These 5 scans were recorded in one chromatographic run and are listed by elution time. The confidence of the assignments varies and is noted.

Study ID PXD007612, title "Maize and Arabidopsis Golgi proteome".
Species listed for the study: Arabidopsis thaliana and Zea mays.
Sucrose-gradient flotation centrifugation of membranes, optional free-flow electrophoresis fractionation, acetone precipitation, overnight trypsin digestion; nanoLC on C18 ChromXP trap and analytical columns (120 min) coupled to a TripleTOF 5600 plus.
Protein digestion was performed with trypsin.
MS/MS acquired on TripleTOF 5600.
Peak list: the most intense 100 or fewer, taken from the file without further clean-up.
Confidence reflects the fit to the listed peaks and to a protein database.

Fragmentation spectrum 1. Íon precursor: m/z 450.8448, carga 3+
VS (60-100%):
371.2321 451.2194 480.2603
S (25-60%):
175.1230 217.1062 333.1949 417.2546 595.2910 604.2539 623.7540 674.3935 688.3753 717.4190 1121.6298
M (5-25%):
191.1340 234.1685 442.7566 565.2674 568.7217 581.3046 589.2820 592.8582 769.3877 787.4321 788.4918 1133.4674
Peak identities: -
Top hit: none found

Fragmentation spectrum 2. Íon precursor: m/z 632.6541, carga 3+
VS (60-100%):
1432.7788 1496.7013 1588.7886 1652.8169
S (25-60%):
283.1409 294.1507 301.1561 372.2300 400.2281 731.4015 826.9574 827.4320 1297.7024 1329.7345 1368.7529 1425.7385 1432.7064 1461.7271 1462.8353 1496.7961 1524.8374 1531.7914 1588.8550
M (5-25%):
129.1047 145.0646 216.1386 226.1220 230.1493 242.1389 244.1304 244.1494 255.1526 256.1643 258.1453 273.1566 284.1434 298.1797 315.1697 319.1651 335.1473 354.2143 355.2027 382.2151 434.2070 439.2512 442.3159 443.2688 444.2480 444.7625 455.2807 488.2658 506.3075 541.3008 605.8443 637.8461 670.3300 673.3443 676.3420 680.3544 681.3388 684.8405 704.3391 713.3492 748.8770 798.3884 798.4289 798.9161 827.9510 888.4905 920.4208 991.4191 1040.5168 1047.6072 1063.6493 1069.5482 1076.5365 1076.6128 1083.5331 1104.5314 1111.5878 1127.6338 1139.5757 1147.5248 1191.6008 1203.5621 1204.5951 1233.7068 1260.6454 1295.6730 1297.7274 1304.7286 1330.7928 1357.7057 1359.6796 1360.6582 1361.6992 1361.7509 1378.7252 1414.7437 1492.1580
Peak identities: -
Top hit: unknown

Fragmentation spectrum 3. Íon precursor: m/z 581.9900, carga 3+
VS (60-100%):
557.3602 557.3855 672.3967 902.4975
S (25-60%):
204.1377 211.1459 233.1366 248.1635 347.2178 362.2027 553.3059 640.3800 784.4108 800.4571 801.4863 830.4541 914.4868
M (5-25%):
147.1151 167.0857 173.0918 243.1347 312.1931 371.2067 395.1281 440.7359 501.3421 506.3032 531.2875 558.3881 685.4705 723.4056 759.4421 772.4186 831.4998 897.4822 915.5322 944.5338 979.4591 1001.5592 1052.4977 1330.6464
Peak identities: 147.1151 (y(1)), 173.0918 (int. TA), 211.1459 (int. PL), 248.1635 (y(2)), 312.1931 (b(3)-NH3), 347.2178 (y(3)), 371.2067 (b(7)-H2O++), 557.3602 (y(5)), 640.3800 (b(6)-H2O), 672.3967 (y(6)), 759.4421 (b(7)), 800.4571 (y(7)), 830.4541 (b(8)), 897.4822 (y(8)-NH3), 914.4868 (y(8)), 944.5338 (b(9))
Top hit: KLSVETTANQDPLVTK (confidence 0.95)

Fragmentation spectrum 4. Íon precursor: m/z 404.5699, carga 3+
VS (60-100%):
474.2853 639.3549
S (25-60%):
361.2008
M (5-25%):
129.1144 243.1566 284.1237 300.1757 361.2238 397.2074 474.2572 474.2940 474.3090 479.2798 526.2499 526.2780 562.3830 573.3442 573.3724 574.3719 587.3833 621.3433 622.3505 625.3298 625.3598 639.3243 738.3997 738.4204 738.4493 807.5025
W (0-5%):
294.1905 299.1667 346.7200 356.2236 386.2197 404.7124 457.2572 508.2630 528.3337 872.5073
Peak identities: 129.1144 (a(1)), 294.1905 (y(4)++), 361.2008 (y(2)), 386.2197 (b(4)), 457.2572 (b(5)), 474.2853 (y(3)), 587.3833 (y(4)), 625.3598 (b(7)), 738.4204 (b(8)), 738.4493 (y(6)-NH3)
Top hit: RGATAAPLLWR (confidence 0.60)

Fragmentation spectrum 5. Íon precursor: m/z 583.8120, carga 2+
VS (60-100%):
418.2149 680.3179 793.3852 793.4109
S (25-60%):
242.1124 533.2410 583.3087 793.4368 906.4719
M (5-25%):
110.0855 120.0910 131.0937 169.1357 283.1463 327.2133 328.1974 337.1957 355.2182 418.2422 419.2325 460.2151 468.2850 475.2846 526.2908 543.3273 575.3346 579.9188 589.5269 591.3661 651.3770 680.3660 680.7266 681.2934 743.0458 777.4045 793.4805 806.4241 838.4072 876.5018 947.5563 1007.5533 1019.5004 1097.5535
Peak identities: -
Top hit: no reliable match